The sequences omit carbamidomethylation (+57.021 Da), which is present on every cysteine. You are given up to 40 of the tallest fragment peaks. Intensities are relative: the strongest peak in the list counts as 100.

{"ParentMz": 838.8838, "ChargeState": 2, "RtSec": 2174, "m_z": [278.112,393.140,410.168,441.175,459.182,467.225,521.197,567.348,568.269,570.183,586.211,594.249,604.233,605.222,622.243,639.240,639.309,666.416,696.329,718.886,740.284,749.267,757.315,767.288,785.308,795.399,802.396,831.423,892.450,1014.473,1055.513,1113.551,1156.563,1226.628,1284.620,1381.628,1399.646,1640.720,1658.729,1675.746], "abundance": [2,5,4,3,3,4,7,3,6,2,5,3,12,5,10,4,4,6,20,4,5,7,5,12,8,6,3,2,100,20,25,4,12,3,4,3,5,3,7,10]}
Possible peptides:
1) YNDQTYPVGATYER - almost certain, 99%
Precursor mass error: +3.1 ppm | Share of listed intensity explained: 70% | Cleavages seen: 10 of 13 | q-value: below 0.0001 | Precursor neutral mass: 1675.753 Da
Fragment ions: 278.112 [b2], 393.140 [b3], 459.182 [internal-NDQT], 467.225 [y3], 521.197 [b4], 568.269 [y4], 594.249 [a5], 604.233 [b5-H2O], 605.222 [b5-NH3], 622.243 [b5], 639.309 [y5], 696.329 [y6], 757.315 [a6], 785.308 [b6], 795.399 [y7], 892.450 [y8], 1055.513 [y9], 1156.563 [y10], 1284.620 [y11], 1381.628 [y12-H2O], 1399.646 [y12]

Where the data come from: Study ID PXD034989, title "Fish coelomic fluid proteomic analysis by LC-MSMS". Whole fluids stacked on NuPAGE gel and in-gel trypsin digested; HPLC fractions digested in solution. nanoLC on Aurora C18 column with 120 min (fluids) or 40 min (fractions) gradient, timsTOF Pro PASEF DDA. Proteolytic enzyme: trypsin. Measurements were performed with timsTOF Pro as the instrument.